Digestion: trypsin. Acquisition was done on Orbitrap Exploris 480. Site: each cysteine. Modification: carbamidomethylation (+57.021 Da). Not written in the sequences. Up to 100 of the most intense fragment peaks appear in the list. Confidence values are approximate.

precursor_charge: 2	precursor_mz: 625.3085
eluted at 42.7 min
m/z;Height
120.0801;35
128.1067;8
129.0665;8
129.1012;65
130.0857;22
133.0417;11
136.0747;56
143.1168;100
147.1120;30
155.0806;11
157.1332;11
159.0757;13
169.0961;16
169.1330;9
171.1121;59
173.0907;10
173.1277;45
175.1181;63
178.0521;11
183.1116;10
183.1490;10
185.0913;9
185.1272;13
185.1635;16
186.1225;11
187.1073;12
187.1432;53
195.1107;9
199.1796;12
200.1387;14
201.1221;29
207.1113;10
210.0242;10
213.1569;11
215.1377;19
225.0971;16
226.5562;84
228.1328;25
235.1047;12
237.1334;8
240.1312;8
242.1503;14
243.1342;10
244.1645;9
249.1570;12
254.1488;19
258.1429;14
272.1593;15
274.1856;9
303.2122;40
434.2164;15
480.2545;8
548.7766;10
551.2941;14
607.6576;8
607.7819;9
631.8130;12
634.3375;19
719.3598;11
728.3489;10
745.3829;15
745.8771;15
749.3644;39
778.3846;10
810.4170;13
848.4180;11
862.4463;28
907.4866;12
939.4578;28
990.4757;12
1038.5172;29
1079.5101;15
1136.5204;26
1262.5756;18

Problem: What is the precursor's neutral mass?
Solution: 1248.602 Da, which is the difference m/z − 1.00728 multiplied by 2.

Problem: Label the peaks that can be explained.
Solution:
147.1120 y1
634.3375 y6
749.3644 y7
862.4463 y8
1136.5204 y11
171.1121 b2
228.1328 b3
129.1012 y1-H2O
130.0857 y1-NH3
258.1429 y2-H2O
143.1168 a2
200.1387 a3
254.1488 int. LSA-H2O
272.1593 int. LSA
133.0417 Imm-C(cam)

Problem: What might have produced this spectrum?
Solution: LGGCLDSLSAEK, secure, 99%

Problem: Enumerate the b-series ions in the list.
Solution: b2 and b3.

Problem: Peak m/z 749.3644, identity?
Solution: The ion at m/z 749.3644 is y7, corresponding to the last 7 residues (DSLSAEK), charge 1+.

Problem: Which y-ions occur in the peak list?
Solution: y1, y6, y7, y8 and y11.

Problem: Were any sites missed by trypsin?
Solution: None.